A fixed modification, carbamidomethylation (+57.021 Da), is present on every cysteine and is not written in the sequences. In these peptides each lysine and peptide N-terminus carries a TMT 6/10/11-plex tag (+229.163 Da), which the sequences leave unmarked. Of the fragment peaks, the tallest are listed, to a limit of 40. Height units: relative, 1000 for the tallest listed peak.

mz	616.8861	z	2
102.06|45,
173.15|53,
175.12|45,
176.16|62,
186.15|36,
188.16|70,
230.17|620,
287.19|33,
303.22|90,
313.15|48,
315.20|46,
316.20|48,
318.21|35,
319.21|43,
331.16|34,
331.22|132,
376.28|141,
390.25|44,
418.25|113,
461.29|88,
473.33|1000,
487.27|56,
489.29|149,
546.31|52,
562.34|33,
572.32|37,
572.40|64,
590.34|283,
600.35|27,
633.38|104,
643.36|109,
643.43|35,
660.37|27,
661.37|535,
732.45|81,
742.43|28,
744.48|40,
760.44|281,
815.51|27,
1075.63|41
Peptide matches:
1. TSATAVPK: 0.99
Molecular formula: C49[13C]8H99N11[15N]2O16
Calculated monoisotopic mass: 1231.7542 Da
Precursor mass error: +2.8 ppm
Share of listed intensity explained: 84%
Backbone bonds with an ion: 7 of 7
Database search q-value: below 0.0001
Protein match: Nascent polypeptide-associated complex subunit alpha, muscle-specific form (Naca, P70670)
Species: Mus musculus
Order taken from the database: none
Fragment annotation:
102.06|45 <n/a>,
173.15|53 <n/a>,
175.12|45 <n/a>,
176.16|62 <n/a>,
186.15|36 <n/a>,
188.16|70 <n/a>,
230.17|620 <tag ion>,
287.19|33 <n/a>,
303.22|90 <a1>,
313.15|48 <n/a>,
315.20|46 <n/a>,
316.20|48 <n/a>,
318.21|35 <n/a>,
319.21|43 <n/a>,
331.16|34 <SATA internal>,
331.22|132 <b1>,
376.28|141 <y1>,
390.25|44 <a2>,
418.25|113 <b2>,
461.29|88 <a3>,
473.33|1000 <y2>,
487.27|56 <n/a>,
489.29|149 <b3>,
546.31|52 <n/a>,
562.34|33 <a4>,
572.32|37 <b4-H2O>,
572.40|64 <y3>,
590.34|283 <b4>,
600.35|27 <n/a>,
633.38|104 <a5>,
643.36|109 <b5-H2O>,
643.43|35 <y4>,
660.37|27 <n/a>,
661.37|535 <b5>,
732.45|81 <a6>,
742.43|28 <b6-H2O>,
744.48|40 <y5>,
760.44|281 <b6>,
815.51|27 <y6>,
1075.63|41 <n/a>

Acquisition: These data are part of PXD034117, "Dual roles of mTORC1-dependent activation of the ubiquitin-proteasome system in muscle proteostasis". Taxon: Mus musculus. Sample conditions: material: skeletal muscle. enzyme=trypsin. The instrument used was Q Exactive HF.